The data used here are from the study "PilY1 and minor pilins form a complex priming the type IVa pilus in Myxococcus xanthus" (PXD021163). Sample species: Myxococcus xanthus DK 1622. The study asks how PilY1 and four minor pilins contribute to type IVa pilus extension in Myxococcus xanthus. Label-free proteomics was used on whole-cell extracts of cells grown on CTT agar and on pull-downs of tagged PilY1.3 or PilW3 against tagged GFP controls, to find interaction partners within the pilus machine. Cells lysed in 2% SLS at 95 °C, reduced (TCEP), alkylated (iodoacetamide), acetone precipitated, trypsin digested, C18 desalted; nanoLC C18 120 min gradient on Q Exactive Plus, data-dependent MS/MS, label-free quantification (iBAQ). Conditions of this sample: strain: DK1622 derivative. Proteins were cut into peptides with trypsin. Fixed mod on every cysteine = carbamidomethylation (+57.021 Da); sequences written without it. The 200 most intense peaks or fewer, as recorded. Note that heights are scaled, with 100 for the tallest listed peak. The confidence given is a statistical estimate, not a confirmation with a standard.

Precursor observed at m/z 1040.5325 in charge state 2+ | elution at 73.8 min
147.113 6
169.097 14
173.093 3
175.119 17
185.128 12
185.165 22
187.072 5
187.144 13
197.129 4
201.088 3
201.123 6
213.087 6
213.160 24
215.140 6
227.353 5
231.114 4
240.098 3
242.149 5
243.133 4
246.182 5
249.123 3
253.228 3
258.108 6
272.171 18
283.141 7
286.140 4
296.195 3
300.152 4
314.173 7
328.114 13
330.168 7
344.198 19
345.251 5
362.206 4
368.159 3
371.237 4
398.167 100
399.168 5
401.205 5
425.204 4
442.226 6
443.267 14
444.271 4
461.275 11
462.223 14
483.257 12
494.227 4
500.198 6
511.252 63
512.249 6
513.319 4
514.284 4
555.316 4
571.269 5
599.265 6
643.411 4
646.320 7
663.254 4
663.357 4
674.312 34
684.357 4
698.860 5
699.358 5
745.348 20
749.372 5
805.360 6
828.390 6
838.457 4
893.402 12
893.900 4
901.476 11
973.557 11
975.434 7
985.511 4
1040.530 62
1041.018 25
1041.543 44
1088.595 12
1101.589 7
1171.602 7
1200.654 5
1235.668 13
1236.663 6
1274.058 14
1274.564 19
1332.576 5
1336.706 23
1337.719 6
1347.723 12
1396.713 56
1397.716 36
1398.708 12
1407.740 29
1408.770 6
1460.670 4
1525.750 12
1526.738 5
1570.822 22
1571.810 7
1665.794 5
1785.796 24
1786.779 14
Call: ALEQLEPQWFSTHAAVPR, probability 99%
Mods: none
Calculated monoisotopic mass: 2079.0538 Da
Intensity explained: 24%
Cleavages seen: 12 of 17
Protein: histidine kinase (MXAN_0720, Q1DED5)
Measured neutral mass: 2079.050 Da
Stretches of unproven order: A1-L2, P7-Q8, S11-H13
Annotated peaks: y1 at 175.12, b2 at 185.13, y2 at 272.17, b3 at 314.17, y3 at 371.24, b4-NH3 at 425.20, b4 at 442.23, y5 at 513.32, b5 at 555.32, b6 at 684.36, y12++ at 698.86, y12++ isotope at 699.36, y8 at 838.46, y9 at 985.51, prec++ at 1040.53, y10 at 1171.60, y12 at 1396.71, y12 isotope at 1397.72, y12 2nd isotope at 1398.71, y13 at 1525.75